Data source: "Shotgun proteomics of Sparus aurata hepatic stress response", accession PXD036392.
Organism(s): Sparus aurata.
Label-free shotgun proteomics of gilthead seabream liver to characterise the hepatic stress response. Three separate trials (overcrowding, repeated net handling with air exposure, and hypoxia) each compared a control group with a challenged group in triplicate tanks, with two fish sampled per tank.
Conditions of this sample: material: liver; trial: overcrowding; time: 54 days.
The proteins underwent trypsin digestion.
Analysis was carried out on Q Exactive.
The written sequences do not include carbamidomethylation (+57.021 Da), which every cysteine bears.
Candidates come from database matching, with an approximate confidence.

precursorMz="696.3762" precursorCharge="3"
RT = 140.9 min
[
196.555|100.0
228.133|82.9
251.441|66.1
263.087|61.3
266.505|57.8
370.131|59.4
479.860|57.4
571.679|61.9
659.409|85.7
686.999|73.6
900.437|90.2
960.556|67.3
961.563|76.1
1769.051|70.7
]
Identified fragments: {"y7": 659.409, "y10": 960.556, "b2": 228.133, "b9": 900.437, "y10 isotope": 961.563}
Call: QVQSTGEAVVQGLMGAAVTLK (toss-up)